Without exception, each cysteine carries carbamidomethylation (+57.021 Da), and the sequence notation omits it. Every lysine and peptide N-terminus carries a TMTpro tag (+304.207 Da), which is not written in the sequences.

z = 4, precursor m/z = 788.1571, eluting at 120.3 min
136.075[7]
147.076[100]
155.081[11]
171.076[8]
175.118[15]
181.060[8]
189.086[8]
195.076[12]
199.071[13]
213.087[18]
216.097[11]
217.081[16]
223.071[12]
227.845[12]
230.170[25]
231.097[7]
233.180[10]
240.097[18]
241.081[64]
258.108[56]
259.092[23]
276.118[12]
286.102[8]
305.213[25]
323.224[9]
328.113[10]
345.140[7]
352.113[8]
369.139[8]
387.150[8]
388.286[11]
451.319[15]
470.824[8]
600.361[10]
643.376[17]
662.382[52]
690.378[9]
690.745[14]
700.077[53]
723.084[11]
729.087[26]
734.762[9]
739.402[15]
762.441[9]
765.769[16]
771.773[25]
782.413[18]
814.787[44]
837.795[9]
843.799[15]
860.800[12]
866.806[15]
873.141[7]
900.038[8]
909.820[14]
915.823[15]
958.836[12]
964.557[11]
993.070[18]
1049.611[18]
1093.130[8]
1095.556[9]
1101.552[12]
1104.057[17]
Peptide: KLEKEEEEGISQESSEEEQ (99%)
PTMs: only the fixed ones
Elemental formula: C114[13C]21H220N26[15N]6O52
Calculated monoisotopic mass: 3148.6081 Da
Error: -2.8 ppm
Intensity explained: 55%
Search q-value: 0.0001
Taxon: Homo sapiens
Neutral mass: 3148.599 Da
Fragment ions: y(1) at 147.08, ES-28 internal at 189.09, ES-18 internal at 199.07, SQ internal at 216.10, ES internal at 217.08, y(2)-18 at 258.11, y(2)-17 at 259.09, y(2) at 276.12, whole tag at 305.21, SQE internal at 345.14, y(3)-18 at 387.15, b(7)^3 at 600.36, b(8)^3 at 643.38, b(9)^3 at 662.38, b(10)^3 at 700.08, b(11)^3 at 729.09, b(12)^3 at 771.77, b(13)^3 at 814.79, b(14)^3 at 843.80, b(7)^2 at 900.04, b(16)^3 at 915.82, b(17)^3 at 958.84, b(8)^2 at 964.56, b(9)^2 at 993.07, b(10)^2 at 1049.61, b(11)^2 at 1093.13

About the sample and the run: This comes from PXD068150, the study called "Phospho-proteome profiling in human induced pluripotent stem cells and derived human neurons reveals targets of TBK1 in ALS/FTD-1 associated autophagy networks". This sample is of Homo sapiens origin. The peptides come from proteins digested with trypsin. Fragmentation used: HCD.